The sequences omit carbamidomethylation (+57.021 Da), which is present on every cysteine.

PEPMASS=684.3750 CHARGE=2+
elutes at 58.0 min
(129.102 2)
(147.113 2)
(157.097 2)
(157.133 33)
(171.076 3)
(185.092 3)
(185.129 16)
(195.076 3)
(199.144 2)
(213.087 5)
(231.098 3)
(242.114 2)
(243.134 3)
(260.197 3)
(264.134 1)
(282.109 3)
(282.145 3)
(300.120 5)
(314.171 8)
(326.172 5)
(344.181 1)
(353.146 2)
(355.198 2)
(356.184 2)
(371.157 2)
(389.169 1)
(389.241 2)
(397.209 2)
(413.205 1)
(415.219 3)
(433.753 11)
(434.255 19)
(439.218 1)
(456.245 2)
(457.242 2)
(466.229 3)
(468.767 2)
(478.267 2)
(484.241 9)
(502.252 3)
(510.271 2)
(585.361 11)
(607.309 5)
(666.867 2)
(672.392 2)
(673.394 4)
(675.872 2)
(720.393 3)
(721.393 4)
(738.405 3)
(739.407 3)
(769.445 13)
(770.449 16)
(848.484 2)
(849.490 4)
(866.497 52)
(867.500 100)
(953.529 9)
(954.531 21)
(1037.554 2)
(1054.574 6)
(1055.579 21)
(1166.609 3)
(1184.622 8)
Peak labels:
mz,ion
147.113,y1
260.197,y2
389.241,y3
585.361,y5
672.392,y6
769.445,y7
866.497,y8
433.753,y8^2+
953.529,y9
1054.574,y10
185.129,b2
314.171,b3
415.219,b4
502.252,b5
129.102,y1-H2O
848.484,y8-H2O
1037.554,y10-NH3
397.209,b4-H2O
484.241,b5-H2O
157.133,a2
157.097,internal SP-CO
185.092,internal SP
213.087,internal ET-H2O
231.098,internal ET
243.134,internal LE
264.134,internal SPP-H2O
282.145,internal SPP
326.172,internal PVE
344.181,internal LET
413.205,internal SPVE
478.267,internal PPSPV
607.309,internal PPSPVE
Assignment: ALETSPPSPVELK - high, 99%
PTMs: none; Molecular formula: C61H102N14O21; Monoisotopic mass: 1366.7344 Da; Share of listed intensity explained: 48%; Bond coverage: 10 of 12; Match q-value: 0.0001; Species: Pisum sativum; Neutral mass: 1366.735 Da; Order not fixed by the main ion series: A1-L2, P9-V10

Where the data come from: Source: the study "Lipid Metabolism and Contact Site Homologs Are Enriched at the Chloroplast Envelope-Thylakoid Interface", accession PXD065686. Source species: Lathyrus oleraceus. Recorded for this sample: material: chloroplast membrane fraction; extract: sucrose gradient membrane fraction, in-gel tryptic digest. Peptides were generated by digestion with trypsin. Analysis was carried out on Orbitrap Eclipse.